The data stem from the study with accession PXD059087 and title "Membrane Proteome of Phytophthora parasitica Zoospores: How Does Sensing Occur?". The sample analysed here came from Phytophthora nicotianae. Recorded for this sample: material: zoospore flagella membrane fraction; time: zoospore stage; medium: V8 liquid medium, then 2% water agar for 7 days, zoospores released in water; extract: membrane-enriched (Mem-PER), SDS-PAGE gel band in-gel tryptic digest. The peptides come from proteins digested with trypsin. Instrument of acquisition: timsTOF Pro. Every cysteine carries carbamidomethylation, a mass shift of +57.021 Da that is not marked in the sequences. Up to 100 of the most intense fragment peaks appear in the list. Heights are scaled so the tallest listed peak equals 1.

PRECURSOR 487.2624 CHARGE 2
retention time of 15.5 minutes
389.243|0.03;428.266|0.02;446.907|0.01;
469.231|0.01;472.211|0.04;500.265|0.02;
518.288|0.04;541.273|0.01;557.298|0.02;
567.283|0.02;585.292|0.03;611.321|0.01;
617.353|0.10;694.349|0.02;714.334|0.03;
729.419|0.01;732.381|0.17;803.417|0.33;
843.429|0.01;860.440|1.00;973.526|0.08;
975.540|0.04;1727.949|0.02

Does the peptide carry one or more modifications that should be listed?
None.

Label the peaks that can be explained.
* 389.243 = y3 +IEK
* 518.288 = y4 +E
* 617.353 = y5 +V
* 732.381 = y6 +D
* 803.417 = y7 +A
* 860.440 = y8 +G
* 585.292 = b6
* 567.283 = b6-H2O
* 557.298 = a6
* 973.526 = precursor

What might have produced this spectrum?
IGADVEIEK, 99%

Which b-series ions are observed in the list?
b6.

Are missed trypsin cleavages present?
None present.

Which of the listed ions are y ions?
y3, y4, y5, y6, y7 and y8.

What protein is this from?
60S ribosomal protein L4-1 (AM587_10014939, W2ML05), residues 179 to 187.